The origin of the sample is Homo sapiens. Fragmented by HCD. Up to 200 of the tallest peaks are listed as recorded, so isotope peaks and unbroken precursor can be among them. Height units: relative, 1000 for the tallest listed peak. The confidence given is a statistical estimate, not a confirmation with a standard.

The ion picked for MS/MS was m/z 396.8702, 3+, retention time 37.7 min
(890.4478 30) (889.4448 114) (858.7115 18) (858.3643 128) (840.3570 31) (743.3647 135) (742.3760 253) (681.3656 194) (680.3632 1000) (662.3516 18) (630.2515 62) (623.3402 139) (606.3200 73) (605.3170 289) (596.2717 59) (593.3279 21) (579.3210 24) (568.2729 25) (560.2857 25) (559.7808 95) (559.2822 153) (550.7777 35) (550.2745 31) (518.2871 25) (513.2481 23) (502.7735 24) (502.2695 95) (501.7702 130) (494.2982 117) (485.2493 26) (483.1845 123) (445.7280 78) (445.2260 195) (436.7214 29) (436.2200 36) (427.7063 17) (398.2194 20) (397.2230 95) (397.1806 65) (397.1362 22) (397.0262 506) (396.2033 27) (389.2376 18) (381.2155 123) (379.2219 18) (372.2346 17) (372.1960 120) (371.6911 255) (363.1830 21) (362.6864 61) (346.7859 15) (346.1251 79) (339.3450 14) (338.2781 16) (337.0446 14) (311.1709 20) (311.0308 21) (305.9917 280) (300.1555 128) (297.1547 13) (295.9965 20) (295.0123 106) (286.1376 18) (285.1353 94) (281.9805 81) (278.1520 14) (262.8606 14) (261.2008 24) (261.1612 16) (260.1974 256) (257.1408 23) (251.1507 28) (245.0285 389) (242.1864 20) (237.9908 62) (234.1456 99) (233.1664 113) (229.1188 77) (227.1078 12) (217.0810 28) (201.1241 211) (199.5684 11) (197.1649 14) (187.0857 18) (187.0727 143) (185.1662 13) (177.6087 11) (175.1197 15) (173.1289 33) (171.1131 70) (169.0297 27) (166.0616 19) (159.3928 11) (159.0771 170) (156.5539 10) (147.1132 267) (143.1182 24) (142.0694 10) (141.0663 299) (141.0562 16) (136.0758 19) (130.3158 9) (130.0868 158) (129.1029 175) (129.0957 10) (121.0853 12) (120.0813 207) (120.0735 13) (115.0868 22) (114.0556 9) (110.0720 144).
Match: ADLFHSEEIK (confidence 99%)
Modifications: none; Chemical formula: C53H81N13O18; Calculated mass: 1187.5823 Da; Precursor error: +5.5 ppm; Protein's organism: Homo sapiens; Order not shown by the fragments: none
Ion assignments:
110.0720 immonium H
120.0813 immonium F
121.0853 immonium F isotope
129.1029 y1-H2O
130.0868 y1-NH3
147.1132 y1
159.0771 a2
187.0727 b2
242.1864 y2-H2O
260.1974 y2
261.2008 y2 isotope
297.1547 y7 3+
300.1555 b3
346.1251 internal SEE
362.6864 y6-H2O 2+
371.6911 y6 2+
372.1960 y6 2+ isotope
389.2376 y3
398.2194 internal LFH
436.2200 y7-H2O 2+
436.7214 y7-H2O 2+ isotope
445.2260 y7 2+
445.7280 y7 2+ isotope
483.1845 internal HSEE
485.2493 internal LFHS
501.7702 y8 2+
502.2695 y8 2+ isotope
502.7735 y8 2+ 2nd isotope
513.2481 internal DLFH
518.2871 y4
550.2745 y9-H2O 2+
550.7777 y9-H2O 2+ isotope
559.2822 y9 2+
559.7808 y9 2+ isotope
560.2857 y9 2+ 2nd isotope
605.3170 y5
606.3200 y5 isotope
742.3760 y6
889.4448 y7
890.4478 y7 isotope